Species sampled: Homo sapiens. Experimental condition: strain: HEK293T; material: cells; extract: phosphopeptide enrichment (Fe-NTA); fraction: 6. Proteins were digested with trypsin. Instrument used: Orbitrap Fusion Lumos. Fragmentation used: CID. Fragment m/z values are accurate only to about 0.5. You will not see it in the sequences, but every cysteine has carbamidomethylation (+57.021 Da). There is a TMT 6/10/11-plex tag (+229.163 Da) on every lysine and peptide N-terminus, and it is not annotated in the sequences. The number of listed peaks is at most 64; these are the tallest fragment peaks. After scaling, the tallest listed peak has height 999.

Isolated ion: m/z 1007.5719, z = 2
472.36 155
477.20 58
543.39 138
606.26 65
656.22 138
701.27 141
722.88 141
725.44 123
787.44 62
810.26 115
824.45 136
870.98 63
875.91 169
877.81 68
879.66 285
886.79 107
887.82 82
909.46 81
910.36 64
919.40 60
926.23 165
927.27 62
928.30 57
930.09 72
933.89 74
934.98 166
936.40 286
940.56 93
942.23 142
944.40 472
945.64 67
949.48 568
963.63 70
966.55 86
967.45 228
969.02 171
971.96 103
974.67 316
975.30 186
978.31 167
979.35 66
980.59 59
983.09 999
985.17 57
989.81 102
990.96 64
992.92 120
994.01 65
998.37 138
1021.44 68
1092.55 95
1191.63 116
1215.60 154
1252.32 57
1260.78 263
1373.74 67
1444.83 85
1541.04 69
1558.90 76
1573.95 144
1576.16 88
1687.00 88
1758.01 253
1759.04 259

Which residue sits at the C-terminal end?
K (lysine).

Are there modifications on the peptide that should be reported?
Yes. To report: phosphorylation on S5.

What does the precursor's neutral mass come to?
2013.129 Da, which is the difference m/z − 1.00728 multiplied by 2.

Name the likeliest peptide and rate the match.
LEALS[+79.9663]VKEETK - 99%

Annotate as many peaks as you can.
y_7-H3PO4 (1260.78), b_2 (472.36), y_10-H3PO4 (1573.95), b_3 (543.39), b_4 or b_8-H3PO4^2 (656.22), precursor-H2O^2 (998.37), b_6-H3PO4 (824.45), b_5-H3PO4 (725.44), y_6 (1191.63), y_5 (1092.55), y_9-H3PO4 (1444.83), b_10-H3PO4 (1541.04), y_8-H3PO4 (1373.74), y_3 (606.26), y_10-H3PO4^2 (787.44), y_2 (477.20)